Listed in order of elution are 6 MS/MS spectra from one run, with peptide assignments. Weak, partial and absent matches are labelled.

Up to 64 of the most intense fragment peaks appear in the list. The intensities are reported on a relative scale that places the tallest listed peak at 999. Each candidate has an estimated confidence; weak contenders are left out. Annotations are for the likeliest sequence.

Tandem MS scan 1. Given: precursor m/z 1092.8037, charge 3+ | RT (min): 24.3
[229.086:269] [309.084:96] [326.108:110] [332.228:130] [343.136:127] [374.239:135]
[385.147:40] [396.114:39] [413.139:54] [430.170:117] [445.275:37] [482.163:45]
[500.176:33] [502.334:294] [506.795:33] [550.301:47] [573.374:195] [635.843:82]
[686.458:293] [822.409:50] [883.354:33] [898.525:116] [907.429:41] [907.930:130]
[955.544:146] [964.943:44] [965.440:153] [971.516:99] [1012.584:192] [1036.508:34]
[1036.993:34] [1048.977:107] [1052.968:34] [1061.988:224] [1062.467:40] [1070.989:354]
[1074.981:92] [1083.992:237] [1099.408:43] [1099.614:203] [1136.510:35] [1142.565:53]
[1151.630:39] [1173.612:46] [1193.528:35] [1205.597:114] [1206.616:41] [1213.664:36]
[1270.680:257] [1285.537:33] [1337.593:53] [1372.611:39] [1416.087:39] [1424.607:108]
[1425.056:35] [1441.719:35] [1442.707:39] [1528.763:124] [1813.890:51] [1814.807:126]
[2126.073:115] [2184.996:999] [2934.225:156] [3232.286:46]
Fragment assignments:
* 332.228 = y3
* 502.334 = y5
* 573.374 = y6
* 686.458 = y7
* 898.525 = y9
* 955.544 = y10
* 1012.584 = y11
* 506.795 = y11++
* 1099.614 = y12
* 550.301 = y12++
* 1213.664 = y13
* 1270.680 = y14
* 635.843 = y14++
* 1441.719 = y16
* 1528.763 = y17
* 1813.890 = y20
* 907.429 = y20++
* 964.943 = y21++
* 2934.225 = y31
* 343.136 = b3
* 430.170 = b4
* 326.108 = b3-NH3
* 413.139 = b4-NH3
* 500.176 = b5-NH3
Candidate: NNNSSSSSNNNNNN(+0.98)GNNSGNGNSGGPDLAGLGKK
How sure: 0.45
Close rivals: NNNSSSSSNNNNNNGNNSGN(+0.98)GNSGGPDLAGLGKK 0.25; NNNSSSSSNNNNNNGNN(+0.98)SGNGNSGGPDLAGLGKK 0.10

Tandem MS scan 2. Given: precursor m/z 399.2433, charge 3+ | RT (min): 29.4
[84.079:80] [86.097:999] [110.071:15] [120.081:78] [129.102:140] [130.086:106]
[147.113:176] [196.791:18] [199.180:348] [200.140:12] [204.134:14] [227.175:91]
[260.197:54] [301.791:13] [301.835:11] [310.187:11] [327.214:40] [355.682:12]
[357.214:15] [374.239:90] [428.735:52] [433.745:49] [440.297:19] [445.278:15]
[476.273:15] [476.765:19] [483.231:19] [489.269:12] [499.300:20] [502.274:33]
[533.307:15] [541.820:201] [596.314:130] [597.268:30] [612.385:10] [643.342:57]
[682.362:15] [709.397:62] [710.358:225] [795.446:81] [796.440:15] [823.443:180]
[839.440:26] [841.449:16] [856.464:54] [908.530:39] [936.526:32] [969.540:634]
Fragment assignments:
* 147.113 = y1
* 260.197 = y2
* 374.239 = y3
* 489.269 = y4
* 643.342 = y6
* 856.464 = y8
* 428.735 = y8++
* 969.540 = y9
* 541.820 = y10++
* 227.175 = b2
* 936.526 = b9
* 129.102 = y1-H2O
* 130.086 = y1-NH3
* 357.214 = y3-NH3
* 839.440 = y8-NH3
* 476.765 = y9-NH3++
* 533.307 = y10-NH3++
* 199.180 = a2
* 908.530 = a9
* 327.214 = internal LGR
* 440.297 = internal LLGR
* 86.097 = imm. L/I
Candidate: ILLGRPGN(+0.98)NLK
How sure: 0.95
Close rivals: none found
Calculated mass: 1194.7085 Da | Share of listed intensity explained: 73% | Cleavages seen: 8 of 10 | Residues whose order the peaks leave open: G4-R5, P6-G7

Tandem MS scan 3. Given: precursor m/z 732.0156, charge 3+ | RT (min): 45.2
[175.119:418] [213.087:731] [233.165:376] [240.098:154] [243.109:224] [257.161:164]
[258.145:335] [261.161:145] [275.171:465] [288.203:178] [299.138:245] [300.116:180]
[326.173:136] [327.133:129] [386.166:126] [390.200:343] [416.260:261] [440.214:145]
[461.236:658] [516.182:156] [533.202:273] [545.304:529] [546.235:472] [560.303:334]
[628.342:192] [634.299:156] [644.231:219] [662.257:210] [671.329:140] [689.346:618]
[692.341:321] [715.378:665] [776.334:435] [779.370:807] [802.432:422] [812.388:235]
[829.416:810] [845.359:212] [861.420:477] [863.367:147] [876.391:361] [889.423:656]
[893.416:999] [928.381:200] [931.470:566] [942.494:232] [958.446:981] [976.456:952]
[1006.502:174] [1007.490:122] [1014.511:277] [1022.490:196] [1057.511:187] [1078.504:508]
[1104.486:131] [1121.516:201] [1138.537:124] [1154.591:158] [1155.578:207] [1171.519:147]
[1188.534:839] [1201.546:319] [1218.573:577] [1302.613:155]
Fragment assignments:
* 175.119 = y1
* 288.203 = y2
* 416.260 = y3
* 545.304 = y4
* 692.341 = y5
* 779.370 = y6
* 893.416 = y7
* 1006.502 = y8
* 1121.516 = y9
* 1218.573 = y10
* 261.161 = b2
* 776.334 = b7
* 889.423 = b8
* 976.456 = b9
* 1188.534 = b11
* 628.342 = y5-CH4SO
* 715.378 = y6-CH4SO
* 829.416 = y7-CH4SO
* 876.391 = y7-NH3
* 942.494 = y8-CH4SO
* 1104.486 = y9-NH3
* 1201.546 = y10-NH3
* 958.446 = b9-H2O
* 233.165 = a2
* 213.087 = internal PD
* 258.145 = internal GLS
* 326.173 = internal PDL
* 440.214 = internal PDLN
Candidate: IFTM(+31.99)HGGLSPDLNSM(+15.99)EQIR
How sure: 0.85
Close rivals: none found
Calculated mass: 2193.0194 Da | Share of listed intensity explained: 57% | Cleavages seen: 13 of 18 | Residues whose order the peaks leave open: I1-F2, T3-G7

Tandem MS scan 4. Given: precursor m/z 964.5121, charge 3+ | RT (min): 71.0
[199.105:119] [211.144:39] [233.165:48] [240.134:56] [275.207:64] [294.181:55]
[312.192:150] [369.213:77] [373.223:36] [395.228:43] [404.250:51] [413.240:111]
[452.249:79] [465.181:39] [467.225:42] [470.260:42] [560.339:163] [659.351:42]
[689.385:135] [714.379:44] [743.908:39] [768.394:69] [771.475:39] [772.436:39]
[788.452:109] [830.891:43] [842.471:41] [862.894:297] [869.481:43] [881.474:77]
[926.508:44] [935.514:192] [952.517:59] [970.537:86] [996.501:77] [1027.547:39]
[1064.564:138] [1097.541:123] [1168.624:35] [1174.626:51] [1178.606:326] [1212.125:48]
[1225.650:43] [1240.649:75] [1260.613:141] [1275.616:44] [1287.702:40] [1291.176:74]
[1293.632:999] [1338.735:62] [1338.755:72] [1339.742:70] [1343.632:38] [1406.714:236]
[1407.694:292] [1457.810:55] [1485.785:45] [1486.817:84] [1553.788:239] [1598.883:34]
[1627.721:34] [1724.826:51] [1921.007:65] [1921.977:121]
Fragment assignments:
* 275.207 = y2
* 404.250 = y3
* 560.339 = y5
* 689.385 = y6
* 788.452 = y7
* 935.514 = y8
* 1064.564 = y9
* 1178.606 = y10
* 1293.632 = y11
* 1406.714 = y12
* 1553.788 = y13
* 1921.977 = y17
* 199.105 = b2
* 312.192 = b3
* 413.240 = b4
* 470.260 = b5
* 714.379 = b7
* 842.471 = b8
* 970.537 = b9
* 1168.624 = b11
* 1225.650 = b12
* 1338.735 = b13
* 1485.785 = b14
* 1598.883 = b15
* 1275.616 = y11-H2O
* 768.394 = y13-H2O++
* 294.181 = b3-H2O
* 395.228 = b4-H2O
* 452.249 = b5-H2O
* 952.517 = b9-H2O
* 1457.810 = a14
* 211.144 = internal PI
* 369.213 = internal PITG
* 373.223 = internal PFK
* 1339.742 = b13 13C
Candidate: TPITGPFKQPTGLFIN(+0.98)NEFVEGVEKK
How sure: 0.90
Close rivals: TPITGPFKQPTGLFINN(+0.98)EFVEGVEKK 0.05
Calculated mass: 2890.5117 Da | Share of listed intensity explained: 66% | Cleavages seen: 20 of 25 | Residues whose order the peaks leave open: T1-P2, P6-F7, P10-T11, G22-V23

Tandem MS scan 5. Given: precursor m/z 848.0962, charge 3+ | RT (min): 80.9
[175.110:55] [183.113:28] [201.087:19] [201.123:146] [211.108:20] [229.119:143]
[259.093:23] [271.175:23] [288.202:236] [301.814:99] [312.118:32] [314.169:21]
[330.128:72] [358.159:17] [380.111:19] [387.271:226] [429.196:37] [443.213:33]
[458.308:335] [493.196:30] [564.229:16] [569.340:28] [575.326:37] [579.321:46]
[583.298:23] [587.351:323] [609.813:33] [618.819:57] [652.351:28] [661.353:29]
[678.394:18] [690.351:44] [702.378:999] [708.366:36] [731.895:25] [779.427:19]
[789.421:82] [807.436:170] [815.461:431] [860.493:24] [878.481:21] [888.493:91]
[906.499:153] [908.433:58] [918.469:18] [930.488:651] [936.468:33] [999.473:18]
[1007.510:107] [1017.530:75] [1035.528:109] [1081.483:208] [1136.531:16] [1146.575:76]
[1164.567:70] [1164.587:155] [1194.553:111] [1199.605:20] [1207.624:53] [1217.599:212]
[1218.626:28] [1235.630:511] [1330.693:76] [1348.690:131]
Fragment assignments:
* 288.202 = y2
* 387.271 = y3
* 458.308 = y4
* 587.351 = y5
* 702.378 = y6
* 815.461 = y7
* 930.488 = y8
* 1081.483 = y9
* 229.119 = b2
* 708.366 = b6
* 807.436 = b7
* 906.499 = b8
* 1164.587 = b10
* 1235.630 = b11
* 271.175 = y2-NH3
* 569.340 = y5-H2O
* 211.108 = b2-H2O
* 575.326 = b5-H2O
* 690.351 = b6-H2O
* 789.421 = b7-H2O
* 888.493 = b8-H2O
* 1017.530 = b9-H2O
* 1146.575 = b10-H2O
* 1330.693 = b12-H2O
* 201.123 = a2
* 1207.624 = a11
* 201.087 = internal EA
* 259.093 = internal EE
* 312.118 = internal EEA-H2O
* 314.169 = internal DVV
* 330.128 = internal EEA
* 358.159 = internal VEE
* 380.111 = internal LC(+47.98)D
* 429.196 = internal VEEA
* 443.213 = internal DVVE
* 493.196 = internal ILC(+47.98)D
Candidate: EVVKHDVVEEAILC(+47.98)DIDEAVIR
How sure: 0.90
Close rivals: none found
Calculated mass: 2541.2632 Da | Share of listed intensity explained: 80% | Cleavages seen: 14 of 21 | Residues whose order the peaks leave open: E1-V2, V3-D6, I21-R22

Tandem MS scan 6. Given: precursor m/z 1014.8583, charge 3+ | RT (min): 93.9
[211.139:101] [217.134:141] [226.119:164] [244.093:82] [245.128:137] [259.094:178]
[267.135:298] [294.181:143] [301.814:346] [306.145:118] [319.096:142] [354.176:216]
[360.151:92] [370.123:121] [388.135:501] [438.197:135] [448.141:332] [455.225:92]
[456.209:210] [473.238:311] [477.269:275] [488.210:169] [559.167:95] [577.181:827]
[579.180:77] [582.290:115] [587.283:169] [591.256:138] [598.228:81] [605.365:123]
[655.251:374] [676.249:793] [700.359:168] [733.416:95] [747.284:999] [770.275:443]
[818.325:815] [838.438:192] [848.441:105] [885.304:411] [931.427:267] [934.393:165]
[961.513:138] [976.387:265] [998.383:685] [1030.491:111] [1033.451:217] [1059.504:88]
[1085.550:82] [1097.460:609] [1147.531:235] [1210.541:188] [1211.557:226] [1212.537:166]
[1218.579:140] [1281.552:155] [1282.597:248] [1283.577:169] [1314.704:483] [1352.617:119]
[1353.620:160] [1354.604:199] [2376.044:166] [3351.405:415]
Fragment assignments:
* 267.135 = y2
* 477.269 = y4
* 605.365 = y5
* 733.416 = y6
* 848.441 = y7
* 1314.704 = y11
* 360.151 = b4
* 473.238 = b5
* 1059.504 = b10
* 294.181 = y5-H2O++
* 455.225 = b5-H2O
* 456.209 = b5-NH3
Candidate: GTSNLPFDQVISANIGNPQQLDQKPITF
How sure: 0.90
Close rivals: none found
Calculated mass: 3041.5458 Da | Share of listed intensity explained: 14% | Cleavages seen: 9 of 27 | Residues whose order the peaks leave open: G1-N4, P6-V10, I11-N17, P18-L21, P25-I26, T27-F28

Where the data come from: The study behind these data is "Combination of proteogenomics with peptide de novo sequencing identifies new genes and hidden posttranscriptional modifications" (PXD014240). Species: Sordaria macrospora. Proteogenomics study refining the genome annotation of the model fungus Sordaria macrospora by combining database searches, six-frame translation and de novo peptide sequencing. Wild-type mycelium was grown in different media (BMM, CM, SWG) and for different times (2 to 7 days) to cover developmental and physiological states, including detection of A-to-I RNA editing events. Conditions of this sample: strain: R19027 (wild type); genotype: wild type; genome: PRJNA391581; material: mycelium; time: 7 days; medium: BMM liquid medium; method: trypsin digestion, pH 8. Proteins were proteolysed with trypsin.